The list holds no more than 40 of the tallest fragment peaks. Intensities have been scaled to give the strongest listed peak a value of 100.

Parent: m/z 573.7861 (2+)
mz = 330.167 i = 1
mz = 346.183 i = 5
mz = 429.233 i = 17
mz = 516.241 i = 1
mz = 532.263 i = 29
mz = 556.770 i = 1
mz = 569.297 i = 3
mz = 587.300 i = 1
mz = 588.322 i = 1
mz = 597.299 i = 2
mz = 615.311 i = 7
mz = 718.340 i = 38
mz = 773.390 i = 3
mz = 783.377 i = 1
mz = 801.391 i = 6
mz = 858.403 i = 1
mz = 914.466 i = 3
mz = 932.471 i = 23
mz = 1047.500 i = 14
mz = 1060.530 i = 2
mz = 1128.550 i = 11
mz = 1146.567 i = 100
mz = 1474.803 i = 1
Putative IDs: {"VDK[+86.0368]WWGNR": "90%"}
Calculated mass: 1145.5618 Da
Explained intensity: 90%
Assigned peaks:
y3: 346.183
y4: 532.263
y5: 718.340
y6: 932.471
y7: 1047.500
b3: 429.233
b4: 615.311
b5: 801.391
b4-H2O: 597.299
b5-H2O: 783.377
precursor: 1146.567
internal DK[+86.0368]: 330.167
internal DK[+86.0368]W: 516.241
internal K[+86.0368]WW: 587.300

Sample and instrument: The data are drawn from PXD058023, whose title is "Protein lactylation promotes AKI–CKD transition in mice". This sample is of Mus musculus origin. Digestion protease: trypsin. For these measurements the instrument was timsTOF Pro. Multiply charged fragments may be listed at their singly charged m/z, since the data were charge-deconvoluted.